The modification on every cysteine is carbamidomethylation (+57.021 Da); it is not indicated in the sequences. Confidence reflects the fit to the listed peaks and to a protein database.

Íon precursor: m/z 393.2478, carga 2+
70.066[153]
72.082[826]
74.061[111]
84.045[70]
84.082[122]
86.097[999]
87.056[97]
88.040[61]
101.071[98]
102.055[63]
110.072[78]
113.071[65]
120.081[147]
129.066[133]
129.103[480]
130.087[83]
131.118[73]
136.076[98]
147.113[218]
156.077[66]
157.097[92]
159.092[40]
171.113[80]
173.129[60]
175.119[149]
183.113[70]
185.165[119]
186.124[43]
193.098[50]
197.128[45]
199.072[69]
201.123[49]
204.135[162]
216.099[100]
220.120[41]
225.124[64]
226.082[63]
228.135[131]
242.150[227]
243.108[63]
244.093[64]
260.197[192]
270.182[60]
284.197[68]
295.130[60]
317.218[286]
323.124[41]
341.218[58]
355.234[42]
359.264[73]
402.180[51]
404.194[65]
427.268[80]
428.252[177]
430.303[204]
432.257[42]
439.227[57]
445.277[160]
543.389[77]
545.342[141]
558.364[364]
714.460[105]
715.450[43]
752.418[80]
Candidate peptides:
* AGVIQLGK: confident
Calculated monoisotopic mass: 784.4807 Da; Intensity explained: 61%; Protein: D-arabinitol 2-dehydrogenase (SMACR_06320, A0A8S8ZYX7); Position in protein: 275-282; Order not shown by the fragments: none
Identified fragments: Imm-V 72.08 | Imm-Q-NH3 84.05 | Imm-K-NH3 84.08 | Imm-L/I 86.10 | a2 101.07 | b2 129.07 | y1-H2O 129.10 | y1-NH3 130.09 | y1 147.11 | internal-GV 157.10 | internal-LG 171.11 | y2-H2O 186.12 | y2 204.14 | b3 228.14 | internal-IQ 242.15 | internal-GVI 270.18 | y3 317.22 | b4 341.22 | internal-IQL 355.23 | y4-H2O 427.27 | y4-NH3 428.25 | y4 445.28 | y5 558.36 | y7 714.46

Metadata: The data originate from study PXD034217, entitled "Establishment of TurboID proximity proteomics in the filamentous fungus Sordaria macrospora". The origin of the sample is Sordaria macrospora. Experimental condition: material: mycelium; medium: Sordaria Westergaard's medium with 50 nM biotin and 40 mg/L arginine; time: 4 days growth; treatment: biotin boost 10 µM, 30 min; extract: biotin affinity purification (Strep-Tactin). The digesting enzyme was trypsin. The instrument used was Q Exactive HF. Multiply charged fragments may be listed at their singly charged m/z, since the data were charge-deconvoluted.